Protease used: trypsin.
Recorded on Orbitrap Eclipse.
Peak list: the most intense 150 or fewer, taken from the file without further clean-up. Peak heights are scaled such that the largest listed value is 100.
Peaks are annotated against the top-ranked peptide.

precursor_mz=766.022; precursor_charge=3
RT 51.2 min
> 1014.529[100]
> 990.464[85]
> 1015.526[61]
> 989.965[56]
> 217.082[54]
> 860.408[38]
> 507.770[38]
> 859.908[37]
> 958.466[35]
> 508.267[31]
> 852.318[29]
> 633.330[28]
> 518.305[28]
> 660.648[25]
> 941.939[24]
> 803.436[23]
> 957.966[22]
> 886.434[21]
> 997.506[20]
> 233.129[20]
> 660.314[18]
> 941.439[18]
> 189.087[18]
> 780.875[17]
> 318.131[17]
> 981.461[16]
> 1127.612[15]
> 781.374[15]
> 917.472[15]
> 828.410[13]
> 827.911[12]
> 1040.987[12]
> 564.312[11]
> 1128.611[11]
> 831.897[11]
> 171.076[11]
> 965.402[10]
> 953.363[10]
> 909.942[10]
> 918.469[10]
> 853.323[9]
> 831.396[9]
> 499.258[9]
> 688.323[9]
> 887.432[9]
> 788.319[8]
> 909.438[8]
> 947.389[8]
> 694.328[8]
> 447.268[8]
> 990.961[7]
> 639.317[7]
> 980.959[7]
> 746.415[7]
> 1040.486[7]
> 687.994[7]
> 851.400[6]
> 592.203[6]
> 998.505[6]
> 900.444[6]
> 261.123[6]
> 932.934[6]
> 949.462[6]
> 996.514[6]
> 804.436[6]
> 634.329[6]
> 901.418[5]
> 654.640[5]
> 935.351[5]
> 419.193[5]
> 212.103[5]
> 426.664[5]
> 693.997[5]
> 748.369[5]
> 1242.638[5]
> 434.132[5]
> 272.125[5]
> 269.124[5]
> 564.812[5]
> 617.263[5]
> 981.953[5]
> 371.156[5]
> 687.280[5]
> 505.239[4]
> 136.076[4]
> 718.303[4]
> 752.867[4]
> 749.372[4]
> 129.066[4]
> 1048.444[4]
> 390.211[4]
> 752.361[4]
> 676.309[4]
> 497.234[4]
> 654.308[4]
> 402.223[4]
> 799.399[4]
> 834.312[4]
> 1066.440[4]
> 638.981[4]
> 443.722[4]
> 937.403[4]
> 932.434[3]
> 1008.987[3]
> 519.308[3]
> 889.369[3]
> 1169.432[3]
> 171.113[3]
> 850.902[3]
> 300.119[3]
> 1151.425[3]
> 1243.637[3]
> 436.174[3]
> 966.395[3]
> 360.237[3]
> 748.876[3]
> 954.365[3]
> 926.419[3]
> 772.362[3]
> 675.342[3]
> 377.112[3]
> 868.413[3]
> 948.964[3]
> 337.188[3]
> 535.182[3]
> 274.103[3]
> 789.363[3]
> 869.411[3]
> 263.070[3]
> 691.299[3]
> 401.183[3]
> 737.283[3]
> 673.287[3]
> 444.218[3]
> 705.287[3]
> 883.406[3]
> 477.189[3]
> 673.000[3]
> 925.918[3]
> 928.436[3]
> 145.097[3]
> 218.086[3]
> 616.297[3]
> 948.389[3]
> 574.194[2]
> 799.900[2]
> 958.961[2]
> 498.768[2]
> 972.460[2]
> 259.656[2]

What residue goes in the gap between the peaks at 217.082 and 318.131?
The residue mass of threonine (T) is 101.048, which matches the gap of 101.049.

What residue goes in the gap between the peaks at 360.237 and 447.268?
That is a gap of 87.031, so it matches serine (S) (residue mass 87.032).

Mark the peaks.
360.24 [y3 +GRK], 447.27 [y4 +S], 518.31 [y5 +A], 259.66 [y5 2+], 633.33 [y6 +D], 746.42 [y7 +L], 803.44 [y8 +G], 402.22 [y8 2+], 917.47 [y9 +N], 1014.53 [y10 +P], 507.77 [y10 2+], 1127.61 [y11 +L], 564.31 [y11 2+], 1242.64 [y12 +D], 752.36 [y15 2+ +GGM(ox)], 780.88 [y16 2+ +G], 831.40 [y17 2+ +T], 859.91 [y18 2+ +G], 941.44 [y19 2+ +Y], 989.97 [y20 2+ +P], 660.31 [y20 3+], 1040.49 [y21 2+ +T], 694.00 [y21 3+], 217.08 [b2 +TD], 318.13 [b3 +T], 1169.43 [b12], 616.30 [y6-NH3], 900.44 [y9-NH3], 996.51 [y10-H2O], 997.51 [y10-NH3], 498.77 [y10-H2O 2+], 499.26 [y10-NH3 2+], 748.88 [y16-CH4SO 2+], 772.36 [y16-NH3 2+], 799.40 [y17-CH4SO 2+], 827.91 [y18-CH4SO 2+], 850.90 [y18-H2O 2+], 851.40 [y18-NH3 2+], 909.44 [y19-CH4SO 2+], 932.43 [y19-H2O 2+], 932.93 [y19-NH3 2+], 957.97 [y20-CH4SO 2+], 980.96 [y20-H2O 2+], 981.46 [y20-NH3 2+], 300.12 [b3-H2O], 617.26 [b6-H2O], 718.30 [b7-H2O], 889.37 [b10-H2O], 1151.43 [b12-H2O], 189.09 [a2], 171.11 [internal GL], 212.10 [internal PN], 233.13 [internal PY-CO], 261.12 [internal PY], 263.07 [internal M(ox)D], 269.12 [internal PNG], 274.10 [internal DAS], 377.11 [internal GGM(ox)D], 419.19 [internal TPYG], 497.23 [internal PNGLD], 136.08 [immonium Y], 218.09 [b2 isotope], 508.27 [y10 2+ isotope], 519.31 [y5 isotope], 564.81 [y11 2+ isotope], 634.33 [y6 isotope], 660.65 [y20 3+ isotope], 694.33 [y21 3+ isotope], 749.37 [y16-CH4SO 2+ isotope], 752.87 [y15 2+ isotope], 781.37 [y16 2+ isotope], 799.90 [y17-CH4SO 2+ isotope], 804.44 [y8 isotope], 828.41 [y18-CH4SO 2+ isotope], 831.90 [y17 2+ isotope], 860.41 [y18 2+ isotope], 909.94 [y19-CH4SO 2+ isotope], 918.47 [y9 isotope], 941.94 [y19 2+ isotope], 958.47 [y20-CH4SO 2+ isotope], 958.96 [y20-CH4SO 2+ 2nd isotope], 990.46 [y20 2+ isotope], 990.96 [y20 2+ 2nd isotope], 998.51 [y10-NH3 isotope], 1015.53 [y10 isotope], 1040.99 [y21 2+ isotope], 1128.61 [y11 isotope], 1243.64 [y12 isotope]

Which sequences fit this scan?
{"TDTPYGTGGGM(ox)DLPNGLDASGRK": 0.99}